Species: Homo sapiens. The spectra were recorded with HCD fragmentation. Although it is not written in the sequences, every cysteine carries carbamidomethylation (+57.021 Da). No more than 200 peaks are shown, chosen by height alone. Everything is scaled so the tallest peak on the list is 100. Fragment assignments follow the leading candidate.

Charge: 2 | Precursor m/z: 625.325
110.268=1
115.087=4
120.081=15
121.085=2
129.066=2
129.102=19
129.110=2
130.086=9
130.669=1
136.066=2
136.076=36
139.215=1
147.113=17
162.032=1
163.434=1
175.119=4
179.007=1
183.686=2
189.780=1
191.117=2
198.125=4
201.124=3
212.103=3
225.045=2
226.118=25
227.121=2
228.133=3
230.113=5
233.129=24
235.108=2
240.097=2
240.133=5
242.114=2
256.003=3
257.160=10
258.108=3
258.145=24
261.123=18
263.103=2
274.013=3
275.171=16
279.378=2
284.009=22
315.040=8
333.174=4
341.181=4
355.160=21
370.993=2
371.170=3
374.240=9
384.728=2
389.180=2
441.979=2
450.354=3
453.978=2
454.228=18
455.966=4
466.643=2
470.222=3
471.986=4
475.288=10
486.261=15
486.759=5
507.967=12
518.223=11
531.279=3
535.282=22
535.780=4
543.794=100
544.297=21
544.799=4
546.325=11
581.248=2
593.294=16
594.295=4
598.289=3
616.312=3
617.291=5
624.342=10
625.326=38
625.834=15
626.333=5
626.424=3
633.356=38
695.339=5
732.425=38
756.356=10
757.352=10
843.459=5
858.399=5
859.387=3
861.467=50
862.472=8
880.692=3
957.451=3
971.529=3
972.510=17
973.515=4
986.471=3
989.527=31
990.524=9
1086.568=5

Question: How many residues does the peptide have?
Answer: 11 residues long.

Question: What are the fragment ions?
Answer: 129.102: y1-H2O, 130.086: y1-NH3, 136.076: immonium Y, 147.113: y1, 198.125: int(PQ-CO), 201.124: int(TV), 226.118: int(PQ), 227.121: int(PQ) isotope, 228.133: int(VQ), 230.113: int(QE-CO), 233.129: a2, 240.097: int(QE-H2O), 257.160: y2-H2O, 258.108: int(QE), 258.145: y2-NH3, 261.123: b2, 275.171: y2, 355.160: int(PQE), 371.170: b3-H2O, 374.240: y3, 389.180: b3, 454.228: int(PQEV), 475.288: y4, 486.261: y9-H2O^2, 486.759: y9-H2O^2 isotope, 518.223: b4, 535.282: y10-NH3^2, 535.780: y10-NH3^2 isotope, 543.794: y10^2, 544.297: y10^2 isotope, 544.799: y10^2 2nd isotope, 546.325: y5, 617.291: b5, 625.326: precursor^2, 633.356: y6, 732.425: y7, 757.352: b7-H2O, 843.459: y8-H2O, 858.399: b8-H2O, 859.387: b8-NH3, 861.467: y8, 862.472: y8 isotope, 989.527: y9, 990.524: y9 isotope

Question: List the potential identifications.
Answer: YPQEVSATVQK
Chance of being right: 99%
Other candidates: none found

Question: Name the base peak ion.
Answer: The peak at m/z 543.794 is y10^2: the last 10 residues (PQEVSATVQK), charge 2+.

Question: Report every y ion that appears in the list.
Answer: y1, y2, y3, y4, y5, y6, y7, y8, y9 and y10.